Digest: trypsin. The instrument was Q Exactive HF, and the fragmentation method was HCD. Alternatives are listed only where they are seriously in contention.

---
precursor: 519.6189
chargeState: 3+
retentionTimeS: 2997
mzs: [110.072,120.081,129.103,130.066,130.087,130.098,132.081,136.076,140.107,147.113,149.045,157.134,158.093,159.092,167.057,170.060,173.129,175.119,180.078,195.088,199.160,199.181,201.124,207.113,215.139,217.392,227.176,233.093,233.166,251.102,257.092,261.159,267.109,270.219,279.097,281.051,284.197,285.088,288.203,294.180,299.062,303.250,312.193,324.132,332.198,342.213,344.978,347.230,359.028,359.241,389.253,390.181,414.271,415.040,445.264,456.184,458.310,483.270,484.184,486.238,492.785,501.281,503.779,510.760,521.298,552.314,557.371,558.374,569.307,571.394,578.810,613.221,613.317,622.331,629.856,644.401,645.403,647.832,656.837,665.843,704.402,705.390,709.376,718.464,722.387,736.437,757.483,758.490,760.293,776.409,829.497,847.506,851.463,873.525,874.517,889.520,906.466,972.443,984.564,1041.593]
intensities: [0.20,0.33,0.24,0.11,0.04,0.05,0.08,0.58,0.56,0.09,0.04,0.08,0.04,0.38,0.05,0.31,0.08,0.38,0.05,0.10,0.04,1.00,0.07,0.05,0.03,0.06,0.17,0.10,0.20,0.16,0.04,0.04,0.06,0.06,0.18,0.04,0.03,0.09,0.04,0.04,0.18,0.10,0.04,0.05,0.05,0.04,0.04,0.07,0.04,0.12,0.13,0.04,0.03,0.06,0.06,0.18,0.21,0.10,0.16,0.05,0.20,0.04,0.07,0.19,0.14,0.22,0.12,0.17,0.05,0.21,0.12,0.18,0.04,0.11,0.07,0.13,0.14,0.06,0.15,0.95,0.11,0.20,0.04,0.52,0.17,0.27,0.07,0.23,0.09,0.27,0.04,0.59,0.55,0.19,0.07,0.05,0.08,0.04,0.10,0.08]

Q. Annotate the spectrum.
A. 199.181 = a2 | 665.843 = y11(2+) | 847.506 = y6 | 718.464 = y5 | 175.119 = y1 | 120.081 = Imm-F | 571.394 = y4 | 458.310 = y3 | 492.785 = y7(2+) | 110.072 = Imm-H | 227.176 = b2 | 722.387 = y12(2+) | 656.837 = y11-H2O(2+) | 521.298 = y8(2+) | 359.241 = y2 | 578.810 = y9(2+) | 622.331 = y10(2+) | 984.564 = y7 | 1041.593 = y8 | 324.132 = internal GHE | 158.093 = y1-NH3 | 829.497 = y6-H2O | 342.213 = y2-NH3 | 613.317 = y10-H2O(2+)

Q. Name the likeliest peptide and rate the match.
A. LISSDGHEFIVK[Propionyl]R
Confidence: 90%